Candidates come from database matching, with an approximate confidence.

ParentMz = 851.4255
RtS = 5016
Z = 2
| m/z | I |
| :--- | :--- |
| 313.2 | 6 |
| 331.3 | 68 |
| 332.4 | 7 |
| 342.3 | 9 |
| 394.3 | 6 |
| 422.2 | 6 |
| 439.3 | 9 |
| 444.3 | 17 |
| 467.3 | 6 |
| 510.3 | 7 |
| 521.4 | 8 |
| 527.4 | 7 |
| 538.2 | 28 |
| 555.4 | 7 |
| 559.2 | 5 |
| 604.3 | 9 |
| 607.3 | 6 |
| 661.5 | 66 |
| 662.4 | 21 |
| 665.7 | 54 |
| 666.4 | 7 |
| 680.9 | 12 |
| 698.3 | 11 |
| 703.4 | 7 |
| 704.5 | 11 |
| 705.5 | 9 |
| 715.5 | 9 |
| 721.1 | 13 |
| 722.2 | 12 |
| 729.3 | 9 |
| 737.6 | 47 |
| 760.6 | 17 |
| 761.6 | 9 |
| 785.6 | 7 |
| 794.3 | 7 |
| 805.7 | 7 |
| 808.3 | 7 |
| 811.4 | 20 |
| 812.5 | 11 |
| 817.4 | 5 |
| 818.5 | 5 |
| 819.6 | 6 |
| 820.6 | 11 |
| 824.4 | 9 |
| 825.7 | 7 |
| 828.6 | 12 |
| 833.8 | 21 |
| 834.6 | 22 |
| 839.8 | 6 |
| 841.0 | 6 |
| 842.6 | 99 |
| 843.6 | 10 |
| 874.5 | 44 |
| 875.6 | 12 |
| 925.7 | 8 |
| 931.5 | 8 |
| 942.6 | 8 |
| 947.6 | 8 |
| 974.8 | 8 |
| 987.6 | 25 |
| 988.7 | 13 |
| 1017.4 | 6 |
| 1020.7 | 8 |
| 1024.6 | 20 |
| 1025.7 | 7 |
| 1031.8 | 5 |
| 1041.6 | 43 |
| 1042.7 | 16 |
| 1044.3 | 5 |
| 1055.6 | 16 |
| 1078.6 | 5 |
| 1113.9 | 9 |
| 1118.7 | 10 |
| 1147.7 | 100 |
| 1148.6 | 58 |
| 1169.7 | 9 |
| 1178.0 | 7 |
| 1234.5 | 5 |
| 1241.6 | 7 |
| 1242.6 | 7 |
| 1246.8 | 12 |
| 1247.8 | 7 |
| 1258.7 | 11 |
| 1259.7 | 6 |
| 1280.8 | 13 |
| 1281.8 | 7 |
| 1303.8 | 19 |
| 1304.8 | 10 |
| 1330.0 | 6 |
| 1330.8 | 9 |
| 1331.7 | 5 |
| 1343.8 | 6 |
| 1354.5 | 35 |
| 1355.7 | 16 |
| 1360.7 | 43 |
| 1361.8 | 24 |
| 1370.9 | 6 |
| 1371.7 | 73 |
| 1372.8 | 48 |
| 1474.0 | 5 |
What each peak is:
mz,ion
331.3,y3
444.3,y4
604.3,y5
661.5,y6
760.6,y7
874.5,y8
987.6,y9
1147.7,y10
1246.8,y11
1303.8,y12
1360.7,y13
680.9,y13^2
737.6,y14^2
342.3,b3
555.4,b6
715.5,b7
942.6,b9
1041.6,b10
1258.7,b12
1371.7,b13
313.2,y3-H2O
439.3,b5-NH3
698.3,b7-NH3
811.4,b8-NH3
1024.6,b10-NH3
1241.6,b12-NH3
527.4,a6
842.6,prec-H2O^2
662.4,y6 isotope
761.6,y7 isotope
812.5,b8-NH3 isotope
875.6,y8 isotope
988.7,y9 isotope
1025.7,b10-NH3 isotope
1042.7,b10 isotope
1148.6,y10 isotope
1247.8,y11 isotope
1259.7,b12 isotope
1304.8,y12 isotope
1361.8,y13 isotope
1372.8,b13 isotope
Assignment: (+57.02)-GNLGGVC(+57.02)LNVGC(+57.02)IPSK (about even, 60%)
Measured neutral mass: 1700.836 Da

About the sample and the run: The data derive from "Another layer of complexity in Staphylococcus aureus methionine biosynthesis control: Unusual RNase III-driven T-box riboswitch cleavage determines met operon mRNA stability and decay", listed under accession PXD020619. Sample from Staphylococcus aureus subsp. aureus str. Newman. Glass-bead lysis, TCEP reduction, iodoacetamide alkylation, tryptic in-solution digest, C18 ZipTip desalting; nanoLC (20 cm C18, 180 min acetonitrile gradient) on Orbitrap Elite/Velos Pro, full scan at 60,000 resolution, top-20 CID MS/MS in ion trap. Recorded for this sample: strain: Newman; material: cells; medium: chemically defined medium without methionine; treatment: methionine addition after methionine deprivation; dose: 10 mM methionine; time: 60 min after methionine addition; method: Orbitrap Elite, label-free. For digestion, trypsin was used. Fragmentation was carried out by CID. Fragment masses are of low resolution, good to about 0.5 m/z.